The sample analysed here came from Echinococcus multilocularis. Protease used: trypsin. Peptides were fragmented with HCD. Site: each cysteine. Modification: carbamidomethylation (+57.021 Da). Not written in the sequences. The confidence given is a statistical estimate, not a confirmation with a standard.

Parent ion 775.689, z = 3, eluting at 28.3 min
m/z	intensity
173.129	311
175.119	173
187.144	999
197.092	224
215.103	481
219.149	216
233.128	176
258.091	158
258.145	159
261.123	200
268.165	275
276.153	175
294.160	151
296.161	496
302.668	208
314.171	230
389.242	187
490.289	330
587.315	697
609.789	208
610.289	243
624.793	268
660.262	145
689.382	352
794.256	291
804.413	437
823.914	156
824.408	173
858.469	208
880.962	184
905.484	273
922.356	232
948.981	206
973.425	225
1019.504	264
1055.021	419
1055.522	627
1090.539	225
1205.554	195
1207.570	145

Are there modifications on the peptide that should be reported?
The answer is yes: acetylation on the N-terminus.

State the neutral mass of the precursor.
Computed: 2324.045 Da. Method: (m/z − 1.00728) × 3.

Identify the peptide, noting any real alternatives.
[Acetyl]-ATVKPCCNFDANTDAQTLEK (99%)

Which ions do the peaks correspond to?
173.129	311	n/a
175.119	173	n/a
187.144	999	n/a
197.092	224	b_2-H2O
215.103	481	b_2
219.149	216	n/a
233.128	176	n/a
258.091	158	n/a
258.145	159	y_2-H2O
261.123	200	n/a
268.165	275	n/a
276.153	175	y_2
294.160	151	n/a
296.161	496	b_3-H2O
302.668	208	n/a
314.171	230	b_3
389.242	187	y_3
490.289	330	y_4
587.315	697	n/a
609.789	208	n/a
610.289	243	n/a
624.793	268	n/a
660.262	145	n/a
689.382	352	y_6
794.256	291	internal-PCCNFD
804.413	437	y_7
823.914	156	n/a
824.408	173	n/a
858.469	208	n/a
880.962	184	n/a
905.484	273	n/a
922.356	232	n/a
948.981	206	n/a
973.425	225	b_8
1019.504	264	y_9
1055.021	419	n/a
1055.522	627	n/a
1090.539	225	y_10
1205.554	195	y_11
1207.570	145	n/a

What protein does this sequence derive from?
Annexin (EmuJ_000243600, A0A087W1V1), residues 2 to 21.